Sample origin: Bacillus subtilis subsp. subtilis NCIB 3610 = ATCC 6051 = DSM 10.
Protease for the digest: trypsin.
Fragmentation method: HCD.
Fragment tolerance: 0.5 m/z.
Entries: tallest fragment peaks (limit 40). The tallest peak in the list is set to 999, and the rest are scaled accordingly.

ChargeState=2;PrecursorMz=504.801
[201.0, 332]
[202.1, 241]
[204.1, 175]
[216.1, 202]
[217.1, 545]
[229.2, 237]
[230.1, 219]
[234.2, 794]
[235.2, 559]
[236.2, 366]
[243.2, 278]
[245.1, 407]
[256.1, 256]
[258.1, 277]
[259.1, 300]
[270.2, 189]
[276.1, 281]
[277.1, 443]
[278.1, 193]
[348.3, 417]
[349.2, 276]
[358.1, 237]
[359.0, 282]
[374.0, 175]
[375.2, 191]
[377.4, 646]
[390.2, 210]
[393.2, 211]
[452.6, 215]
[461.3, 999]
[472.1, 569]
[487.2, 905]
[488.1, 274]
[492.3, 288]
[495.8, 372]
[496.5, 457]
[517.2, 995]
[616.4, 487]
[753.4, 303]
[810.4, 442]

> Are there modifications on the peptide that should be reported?
Yes; butyrylation on K1.

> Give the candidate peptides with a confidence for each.
K[Butyryl]GHVGVVSR
Certainty: 90%

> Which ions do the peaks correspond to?
256.1 b2
259.1 y5++
375.2 b3-H2O
377.4 y7++
393.2 b3
492.3 b4
495.8 precursor-H2O++
517.2 y5
616.4 y6
753.4 y7
810.4 y8